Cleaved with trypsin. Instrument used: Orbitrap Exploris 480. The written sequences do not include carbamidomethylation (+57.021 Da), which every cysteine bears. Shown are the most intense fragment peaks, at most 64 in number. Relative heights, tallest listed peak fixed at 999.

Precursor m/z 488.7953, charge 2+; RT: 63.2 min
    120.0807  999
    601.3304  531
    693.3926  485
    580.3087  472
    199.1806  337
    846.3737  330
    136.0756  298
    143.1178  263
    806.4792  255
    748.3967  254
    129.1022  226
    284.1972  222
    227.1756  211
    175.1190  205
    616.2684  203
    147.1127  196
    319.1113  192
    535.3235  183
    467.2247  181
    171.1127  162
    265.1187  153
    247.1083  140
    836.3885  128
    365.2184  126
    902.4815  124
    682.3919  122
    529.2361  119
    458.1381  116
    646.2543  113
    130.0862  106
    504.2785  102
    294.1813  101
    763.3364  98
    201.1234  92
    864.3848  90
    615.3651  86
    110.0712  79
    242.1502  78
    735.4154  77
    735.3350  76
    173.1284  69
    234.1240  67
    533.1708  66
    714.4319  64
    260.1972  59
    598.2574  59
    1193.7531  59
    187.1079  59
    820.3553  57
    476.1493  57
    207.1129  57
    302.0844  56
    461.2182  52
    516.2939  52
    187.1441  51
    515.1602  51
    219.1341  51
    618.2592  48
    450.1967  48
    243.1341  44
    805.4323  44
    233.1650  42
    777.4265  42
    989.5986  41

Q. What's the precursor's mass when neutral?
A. From (m/z − 1.00728) × 2 we get 975.576 Da.

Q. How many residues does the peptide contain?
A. Number of residues: 8.

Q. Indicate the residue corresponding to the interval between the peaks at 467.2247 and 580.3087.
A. Measured gap 113.0840 versus residue mass 113.0841: a match to leucine or isoleucine (L/I).

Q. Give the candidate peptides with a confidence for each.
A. {"GLLLIYER": 0.99}

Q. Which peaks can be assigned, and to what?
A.
- y5, 693.3926
- y4, 580.3087
- Y immonium, 136.0756
- a2, 143.1178
- y6, 806.4792
- b3, 284.1972
- y1, 175.1190
- y3, 467.2247
- b2, 171.1127
- y3-NH3, 450.1967